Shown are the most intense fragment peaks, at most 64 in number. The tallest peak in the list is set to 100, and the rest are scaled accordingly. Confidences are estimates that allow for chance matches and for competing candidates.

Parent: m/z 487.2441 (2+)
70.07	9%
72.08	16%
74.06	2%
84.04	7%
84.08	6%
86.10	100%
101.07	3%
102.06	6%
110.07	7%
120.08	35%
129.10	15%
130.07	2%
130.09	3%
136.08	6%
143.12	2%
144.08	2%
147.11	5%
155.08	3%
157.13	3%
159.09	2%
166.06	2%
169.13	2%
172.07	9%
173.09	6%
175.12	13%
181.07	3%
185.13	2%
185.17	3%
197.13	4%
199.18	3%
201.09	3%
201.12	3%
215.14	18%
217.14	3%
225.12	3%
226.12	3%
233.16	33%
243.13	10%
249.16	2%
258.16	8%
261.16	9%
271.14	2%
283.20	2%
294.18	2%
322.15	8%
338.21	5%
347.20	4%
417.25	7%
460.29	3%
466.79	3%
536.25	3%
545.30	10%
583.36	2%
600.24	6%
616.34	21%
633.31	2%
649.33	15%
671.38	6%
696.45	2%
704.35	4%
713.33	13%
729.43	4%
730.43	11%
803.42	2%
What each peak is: y1 +R = 175.12, y2 +M(+15.99) = 322.15, y4 +YD = 600.24, y5 +L = 713.33, b2 +FI = 261.16, y2-CH4SO = 258.16, y4-CH4SO = 536.25, y5-CH4SO = 649.33, a2 = 233.16, immonium L/I = 86.10, immonium F = 120.08, immonium Y = 136.08
Peptide: FILYDM(+15.99)R (prob. 90%)
Molecular formula: C45H68N10O12S | Calculated mass: 972.4739 Da | Bonds covered: 4 of 6 | Protein match: ADF-H domain-containing protein (NEMVEDRAFT_v1g236760, A7RYS8) | Neutral mass: 972.474 Da

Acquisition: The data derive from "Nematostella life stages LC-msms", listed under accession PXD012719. Organism(s): Nematostella vectensis. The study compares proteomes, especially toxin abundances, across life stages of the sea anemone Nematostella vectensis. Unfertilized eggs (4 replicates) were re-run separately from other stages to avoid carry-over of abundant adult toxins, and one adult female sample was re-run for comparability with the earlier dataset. The digest was prepared with trypsin. Instrument used: Q Exactive. Fragment m/z values are singly charged equivalents where a charge could be assigned, and as recorded otherwise.